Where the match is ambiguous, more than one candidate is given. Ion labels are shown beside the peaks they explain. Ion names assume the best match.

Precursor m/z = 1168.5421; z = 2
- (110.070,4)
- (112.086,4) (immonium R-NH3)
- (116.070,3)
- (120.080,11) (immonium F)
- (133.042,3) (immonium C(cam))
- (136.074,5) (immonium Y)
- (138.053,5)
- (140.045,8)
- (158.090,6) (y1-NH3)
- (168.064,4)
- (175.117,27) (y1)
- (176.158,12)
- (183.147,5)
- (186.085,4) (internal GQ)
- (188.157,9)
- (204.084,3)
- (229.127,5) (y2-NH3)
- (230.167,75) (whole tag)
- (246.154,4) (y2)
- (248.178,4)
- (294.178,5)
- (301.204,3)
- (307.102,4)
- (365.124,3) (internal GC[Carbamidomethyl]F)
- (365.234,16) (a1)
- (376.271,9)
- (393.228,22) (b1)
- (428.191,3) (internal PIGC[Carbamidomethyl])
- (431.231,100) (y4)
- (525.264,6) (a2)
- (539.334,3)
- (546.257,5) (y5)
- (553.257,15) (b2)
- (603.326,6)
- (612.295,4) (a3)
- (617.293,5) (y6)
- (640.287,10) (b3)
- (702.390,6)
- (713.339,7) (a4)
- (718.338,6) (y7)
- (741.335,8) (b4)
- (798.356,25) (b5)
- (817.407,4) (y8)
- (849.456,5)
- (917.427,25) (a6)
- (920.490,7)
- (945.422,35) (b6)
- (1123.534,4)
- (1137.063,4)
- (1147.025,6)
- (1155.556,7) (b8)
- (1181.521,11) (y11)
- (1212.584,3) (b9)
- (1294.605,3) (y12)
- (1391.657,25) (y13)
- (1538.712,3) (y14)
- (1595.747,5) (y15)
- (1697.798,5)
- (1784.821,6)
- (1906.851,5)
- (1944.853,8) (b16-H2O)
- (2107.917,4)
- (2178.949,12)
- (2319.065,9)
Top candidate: [TMT6plex]-YC[Carbamidomethyl]STGFPIGC[Carbamidomethyl]FVTADGQAR, confident
Molecular formula: C99[13C]4H155N26[15N]O31S2
Monoisotopic mass: 2335.0928 Da
Precursor mass error: -9.9 ppm
Share of listed intensity explained: 76%
Bond coverage: 16 of 18
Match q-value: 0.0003
Source protein: Transmembrane 9 superfamily member (NEMVEDRAFT_v1g235286, A7SD51)
Protein positions: 165-183

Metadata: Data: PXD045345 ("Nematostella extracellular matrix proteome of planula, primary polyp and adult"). Sample from Nematostella vectensis. Experimental condition: material: decellularized mesoglea (extracellular matrix). The digesting enzyme was trypsin. The mass spectrometer used for acquisition was Q Exactive.